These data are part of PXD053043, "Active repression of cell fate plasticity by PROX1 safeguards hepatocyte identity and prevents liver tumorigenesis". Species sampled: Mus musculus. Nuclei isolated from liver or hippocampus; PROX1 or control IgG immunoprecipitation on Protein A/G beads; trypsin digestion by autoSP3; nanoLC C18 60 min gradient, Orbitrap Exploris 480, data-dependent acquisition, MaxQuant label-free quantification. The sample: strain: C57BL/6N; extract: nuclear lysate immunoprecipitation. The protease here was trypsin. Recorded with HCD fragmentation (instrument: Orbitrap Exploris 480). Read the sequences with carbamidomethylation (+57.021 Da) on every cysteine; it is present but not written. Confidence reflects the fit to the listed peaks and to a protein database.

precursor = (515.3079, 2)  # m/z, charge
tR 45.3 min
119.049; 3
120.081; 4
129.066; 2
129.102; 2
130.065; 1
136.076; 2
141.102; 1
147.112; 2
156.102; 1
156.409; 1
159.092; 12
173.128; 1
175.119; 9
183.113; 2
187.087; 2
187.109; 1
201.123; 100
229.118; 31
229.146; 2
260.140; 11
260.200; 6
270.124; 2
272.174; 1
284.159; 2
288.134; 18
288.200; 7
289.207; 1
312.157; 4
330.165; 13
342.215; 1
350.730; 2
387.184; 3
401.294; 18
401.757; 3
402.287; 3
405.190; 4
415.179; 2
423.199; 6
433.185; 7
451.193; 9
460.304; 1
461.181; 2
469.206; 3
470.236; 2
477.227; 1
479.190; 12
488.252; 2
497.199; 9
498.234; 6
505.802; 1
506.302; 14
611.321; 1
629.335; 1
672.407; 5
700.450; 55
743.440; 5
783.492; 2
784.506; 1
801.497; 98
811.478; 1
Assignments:
175.12: y1 +R
288.20: y2 +L
401.29: y3 +L
700.45: y5 +WI
350.73: y5^2
801.50: y6 +T
229.12: b2 +DI
330.17: b3 +T
629.34: b5 +WI
342.22: y5-NH3^2
783.49: y6-H2O
312.16: b3-H2O
498.23: b4-H2O
611.32: b5-H2O
201.12: a2
506.30: precursor-H2O^2
260.14: int(TW-CO)
270.12: int(TW-H2O)
288.13: int(TW)
159.09: imm(W)
Proposed peptides:
#1 DITWILLR | 0.90
PTMs: none | Formula: C49H80N12O12 | Calculated mass: 1028.6019 Da | Intensity explained: 77% | Precursor neutral mass: 1028.601 Da | Order not shown by the fragments: D1-I2, W4-I5